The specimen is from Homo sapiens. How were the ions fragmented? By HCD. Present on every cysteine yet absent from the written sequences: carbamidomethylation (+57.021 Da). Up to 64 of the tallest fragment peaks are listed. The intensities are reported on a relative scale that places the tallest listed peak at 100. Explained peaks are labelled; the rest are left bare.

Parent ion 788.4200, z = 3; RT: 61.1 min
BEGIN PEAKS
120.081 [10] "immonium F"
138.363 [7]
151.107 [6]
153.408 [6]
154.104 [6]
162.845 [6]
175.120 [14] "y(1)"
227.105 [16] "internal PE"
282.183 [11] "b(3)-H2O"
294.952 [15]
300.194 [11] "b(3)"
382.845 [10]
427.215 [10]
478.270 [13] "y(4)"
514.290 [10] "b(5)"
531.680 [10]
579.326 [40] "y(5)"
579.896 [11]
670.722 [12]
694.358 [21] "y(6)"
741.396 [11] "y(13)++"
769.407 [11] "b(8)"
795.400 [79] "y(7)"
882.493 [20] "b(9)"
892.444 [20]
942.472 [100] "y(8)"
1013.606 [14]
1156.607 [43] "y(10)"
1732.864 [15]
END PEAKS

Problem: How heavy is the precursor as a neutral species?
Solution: 2362.238 Da. Working: subtract the proton mass 1.00728 from the m/z, then multiply by 3.

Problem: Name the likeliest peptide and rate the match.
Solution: VSLVDPGTLPEVTLFTDTVGFR
Est. probability: 0.90

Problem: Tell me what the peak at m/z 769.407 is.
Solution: What appears at m/z 769.407 is b(8), namely the first 8 residues (VSLVDPGT), charge 1+.